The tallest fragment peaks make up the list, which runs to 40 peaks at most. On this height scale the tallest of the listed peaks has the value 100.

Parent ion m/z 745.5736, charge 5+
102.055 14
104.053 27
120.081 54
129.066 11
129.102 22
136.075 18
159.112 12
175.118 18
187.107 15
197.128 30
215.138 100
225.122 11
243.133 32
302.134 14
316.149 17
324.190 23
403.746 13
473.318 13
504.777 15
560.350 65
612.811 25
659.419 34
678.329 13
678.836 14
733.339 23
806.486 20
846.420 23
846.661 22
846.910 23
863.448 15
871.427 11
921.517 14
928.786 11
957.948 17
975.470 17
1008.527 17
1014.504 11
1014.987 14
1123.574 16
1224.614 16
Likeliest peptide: EIVSDLIDSC[Carbamidomethyl]M[Oxidation]KNLHNITGVLMTDSDFVSAVKR (0.85); else EIVSDLIDSC[Carbamidomethyl]MKNLHNITGVLM[Oxidation]TDSDFVSAVKR (0.05)
Mods: carbamidomethylation on C10 and oxidation on M11; Formula: C158H263N43O54S3; Calculated monoisotopic mass: 3722.8318 Da; Matched intensity: 69%; Bonds covered: 12 of 32; Source protein: A-kinase anchor protein 4 (AKAP4, Q5JQC9); Organism: Homo sapiens; Precursor neutral mass: 3722.832 Da; Stretches of unproven order: E1-I2, V3-I17, T18-L21, A30-K32
Explained peaks (first sequence): 215.138 is a_2, 560.350 is y_5, 120.081 is imm F, 659.419 is y_6, 243.133 is b_2, 104.053 is imm M, 612.811 is y_11(2+), 324.190 is b_3-H2O, 806.486 is y_7, 175.118 is y_1, 316.149 is internal SDL, 1224.614 is y_11, 1123.574 is y_10, 187.107 is internal VS, 504.777 is y_9(2+), 863.448 is y_16(2+), 678.836 is y_12(2+) M+1, 921.517 is y_8, 102.055 is a_1, 302.134 is internal VSD, 678.329 is y_12(2+), 403.746 is y_7(2+), 473.318 is y_4, 159.112 is internal VS-CO, 225.122 is b_2-H2O

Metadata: Sample species: Homo sapiens. Sample details: material: ejaculated spermatozoa. The proteins underwent trypsin digestion. Precursors were fragmented using HCD.